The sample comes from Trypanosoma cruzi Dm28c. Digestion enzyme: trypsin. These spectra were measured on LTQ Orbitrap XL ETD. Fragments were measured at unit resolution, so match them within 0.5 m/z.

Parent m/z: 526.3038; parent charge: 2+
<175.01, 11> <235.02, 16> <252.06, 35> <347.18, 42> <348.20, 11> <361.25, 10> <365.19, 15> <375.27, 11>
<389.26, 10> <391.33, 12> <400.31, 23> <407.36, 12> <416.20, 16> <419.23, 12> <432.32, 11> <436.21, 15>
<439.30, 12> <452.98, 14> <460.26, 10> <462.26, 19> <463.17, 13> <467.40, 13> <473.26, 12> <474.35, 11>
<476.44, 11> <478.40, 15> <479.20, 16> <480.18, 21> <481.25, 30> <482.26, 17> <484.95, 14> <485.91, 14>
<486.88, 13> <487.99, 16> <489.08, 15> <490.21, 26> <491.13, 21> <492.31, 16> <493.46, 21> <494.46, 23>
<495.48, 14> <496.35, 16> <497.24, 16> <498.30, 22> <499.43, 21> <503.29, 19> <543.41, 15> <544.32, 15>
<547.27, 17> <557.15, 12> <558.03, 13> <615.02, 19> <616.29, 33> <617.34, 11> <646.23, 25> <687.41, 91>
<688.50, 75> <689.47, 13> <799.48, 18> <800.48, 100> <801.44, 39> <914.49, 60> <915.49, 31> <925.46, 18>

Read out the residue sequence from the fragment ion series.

Precursor at m/z 526.3038 and 2+, hence neutral mass 1050.593 Da.

Beginning at water plus a proton (19.018), read the y ions from the C-terminus:
y1 175.01: +155.99 = R
y3 389.26: +214.25 = a gap (could be D + V, or L/I + T, in either order)
y4 503.29: +114.03 = N
y5 616.29: +113.00 = L/I
y6 687.41: +71.12 = A
y7 800.48: +113.07 = L/I
y8 914.49: +114.01 = N
MH+ exceeds the last y ion by 137.11, corresponding to H

b series read N-terminus first; origin at a proton (1.007):
b2 252.06: +251.05 = a gap (could be H + N, in either order)
b3 365.19: +113.13 = L/I
b4 436.21: +71.02 = A

Result: HNLALN(214.25 Da)R, incomplete where a mass is shown. L is written for L/I.

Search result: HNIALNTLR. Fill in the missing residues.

214.25: TL, 214.132 by calculation
Peptide mass: 1050.593 Da (calculated).

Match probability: 0.99
Marked peaks:
175.01: y1
389.26: y3
503.29: y4
616.29: y5
687.41: y6
800.48: y7
914.49: y8
252.06: b2
365.19: b3
436.21: b4
235.02: b2-NH3
347.18: b3-H2O
617.34: y5 isotope
801.44: y7 isotope
915.49: y8 isotope